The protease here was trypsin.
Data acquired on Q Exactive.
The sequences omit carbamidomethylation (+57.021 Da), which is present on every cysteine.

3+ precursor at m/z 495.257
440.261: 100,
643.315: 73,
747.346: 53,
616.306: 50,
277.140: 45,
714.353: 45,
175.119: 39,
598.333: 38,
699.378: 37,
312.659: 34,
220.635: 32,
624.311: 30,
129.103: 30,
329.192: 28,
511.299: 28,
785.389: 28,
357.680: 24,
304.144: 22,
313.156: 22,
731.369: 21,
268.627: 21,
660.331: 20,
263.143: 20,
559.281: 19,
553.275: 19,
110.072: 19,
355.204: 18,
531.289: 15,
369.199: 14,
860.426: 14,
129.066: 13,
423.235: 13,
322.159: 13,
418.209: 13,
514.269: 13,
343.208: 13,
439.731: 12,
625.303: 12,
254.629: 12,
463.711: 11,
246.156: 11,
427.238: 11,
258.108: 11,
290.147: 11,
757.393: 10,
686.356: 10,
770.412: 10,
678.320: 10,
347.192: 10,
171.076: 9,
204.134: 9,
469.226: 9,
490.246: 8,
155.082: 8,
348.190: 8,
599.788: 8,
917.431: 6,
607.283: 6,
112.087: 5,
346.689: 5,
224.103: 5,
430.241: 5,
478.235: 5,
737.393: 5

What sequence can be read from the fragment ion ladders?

The neutral mass calculated from the precursor m/z 495.257 and charge 3+ is 1482.749 Da.

y series, read from the C-terminus, starting from water plus a proton (19.018):
y1 175.119: +156.101 = R
y2 246.156: +71.037 = A
y3 343.208: +97.052 = P
y4 440.261: +97.053 = P
y5 511.299: +71.038 = A
y6 598.333: +87.034 = S
y7 699.378: +101.045 = T
y8 770.412: +71.034 = A
MH+ exceeds the last y ion by 713.34, corresponding to a gap (residues unknown)

b series from the N-terminal end, starting value H+ (1.007):
b(n) 427.238: +426.231 = a gap (residues unknown)
b(n) 514.269: +87.031 = S
b(n) 643.315: +129.046 = E
b(n) 714.353: +71.038 = A
b(n) 785.389: +71.036 = A

Putting the steps together: [426.231]SEAATSAPPAR. This is not a full sequence.

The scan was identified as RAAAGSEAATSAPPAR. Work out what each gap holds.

- RAAAG: calculated 426.234, observed 426.231
Calculated mass 1482.754 Da; observed 1482.749 Da.

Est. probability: 99%
Fragment ions:
112.087: R-NH3 immonium
129.066: internal AG
175.119: y1+
220.635: y4++
246.156: y2+
313.156: b7-H2O++
322.159: b7++
343.208: y3+
357.680: b8++
423.235: y4-NH3+
427.238: b5+
440.261: y4+
478.235: b11-H2O++
511.299: y5+
514.269: b6+
598.333: y6+
625.303: b7-H2O+
643.315: b7+
686.356: a8+
699.378: y7+
714.353: b8+
757.393: a9+
770.412: y8+
785.389: b9+